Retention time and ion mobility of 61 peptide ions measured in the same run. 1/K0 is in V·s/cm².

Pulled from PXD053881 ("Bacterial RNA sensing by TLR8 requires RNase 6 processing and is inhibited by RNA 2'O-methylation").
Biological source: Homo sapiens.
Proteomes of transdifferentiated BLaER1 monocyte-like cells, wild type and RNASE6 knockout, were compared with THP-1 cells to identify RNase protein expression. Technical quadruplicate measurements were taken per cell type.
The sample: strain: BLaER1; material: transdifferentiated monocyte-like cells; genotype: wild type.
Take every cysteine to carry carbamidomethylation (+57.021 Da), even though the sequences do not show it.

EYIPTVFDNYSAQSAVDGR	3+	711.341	72.6	0.903
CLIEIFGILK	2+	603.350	88.6	0.906
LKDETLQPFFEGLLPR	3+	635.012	84.8	0.866
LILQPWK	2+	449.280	57.2	0.769
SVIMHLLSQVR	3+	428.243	66.5	0.735
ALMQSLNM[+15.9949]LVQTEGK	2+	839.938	73.1	1.072
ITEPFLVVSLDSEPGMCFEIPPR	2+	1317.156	90.9	1.347
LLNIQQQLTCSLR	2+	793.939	71.2	1.035
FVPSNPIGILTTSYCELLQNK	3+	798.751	93.7	0.965
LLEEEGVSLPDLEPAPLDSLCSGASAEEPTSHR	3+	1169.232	83.5	1.085
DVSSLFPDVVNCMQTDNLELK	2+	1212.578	89.1	1.266
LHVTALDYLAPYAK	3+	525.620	71.2	0.799
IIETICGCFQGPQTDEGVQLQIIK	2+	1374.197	80.6	1.402
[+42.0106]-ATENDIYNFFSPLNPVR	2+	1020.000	88.5	1.130
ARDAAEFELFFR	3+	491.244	71.7	0.756
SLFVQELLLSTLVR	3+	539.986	94.5	0.821
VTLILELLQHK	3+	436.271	79.5	0.770
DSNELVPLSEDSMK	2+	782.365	58.1	1.024
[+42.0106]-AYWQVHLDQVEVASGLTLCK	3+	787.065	84.0	1.017
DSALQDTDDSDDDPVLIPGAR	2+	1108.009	66.6	1.191
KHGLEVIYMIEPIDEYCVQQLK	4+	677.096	79.5	0.900
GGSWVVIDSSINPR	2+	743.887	65.2	1.022
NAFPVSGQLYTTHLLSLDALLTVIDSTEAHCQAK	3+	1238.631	93.0	1.392
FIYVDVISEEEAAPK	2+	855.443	72.9	1.087
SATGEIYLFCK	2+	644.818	58.6	0.928
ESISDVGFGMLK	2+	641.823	72.3	0.939
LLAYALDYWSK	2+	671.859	77.0	0.971
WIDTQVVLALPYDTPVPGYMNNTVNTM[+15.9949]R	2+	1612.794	88.9	1.480
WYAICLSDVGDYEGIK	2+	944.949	81.7	1.138
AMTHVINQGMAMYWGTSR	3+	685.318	63.7	0.861
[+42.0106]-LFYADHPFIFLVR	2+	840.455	92.1	1.115
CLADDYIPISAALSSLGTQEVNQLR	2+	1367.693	90.8	1.357
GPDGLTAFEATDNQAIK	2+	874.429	57.9	1.073
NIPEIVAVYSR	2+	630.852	65.8	0.924
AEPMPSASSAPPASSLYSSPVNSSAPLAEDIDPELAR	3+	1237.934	82.7	1.101
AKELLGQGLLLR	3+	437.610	57.1	0.757
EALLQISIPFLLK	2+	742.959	92.8	1.015
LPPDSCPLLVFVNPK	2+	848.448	83.5	1.088
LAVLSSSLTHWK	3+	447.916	57.6	0.781
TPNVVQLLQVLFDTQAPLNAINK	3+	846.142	95.3	0.993
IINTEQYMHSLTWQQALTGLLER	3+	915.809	89.1	0.995
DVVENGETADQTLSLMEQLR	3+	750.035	83.2	1.025
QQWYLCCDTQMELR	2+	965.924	68.5	1.110
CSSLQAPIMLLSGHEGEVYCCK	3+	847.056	73.6	1.005
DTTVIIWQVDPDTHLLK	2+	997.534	80.3	1.223
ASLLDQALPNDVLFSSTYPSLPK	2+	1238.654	88.7	1.334
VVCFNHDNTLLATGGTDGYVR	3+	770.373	57.9	0.923
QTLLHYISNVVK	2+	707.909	67.3	1.008
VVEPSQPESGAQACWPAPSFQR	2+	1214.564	62.4	1.250
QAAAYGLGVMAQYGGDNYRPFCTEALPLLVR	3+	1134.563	87.2	1.086
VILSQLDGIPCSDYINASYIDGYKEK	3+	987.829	80.4	1.071
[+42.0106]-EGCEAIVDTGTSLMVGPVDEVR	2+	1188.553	83.5	1.266
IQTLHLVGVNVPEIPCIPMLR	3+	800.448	88.1	0.932
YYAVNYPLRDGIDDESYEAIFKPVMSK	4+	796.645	81.3	1.001
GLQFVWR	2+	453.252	62.8	0.766
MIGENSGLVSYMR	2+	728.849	59.6	0.980
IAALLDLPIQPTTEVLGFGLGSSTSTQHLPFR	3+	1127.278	91.8	1.316
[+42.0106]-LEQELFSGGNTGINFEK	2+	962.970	79.1	1.121
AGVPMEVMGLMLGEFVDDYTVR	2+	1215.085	95.3	1.286
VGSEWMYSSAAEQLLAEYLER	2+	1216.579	93.6	1.293
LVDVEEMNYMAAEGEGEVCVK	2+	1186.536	74.7	1.254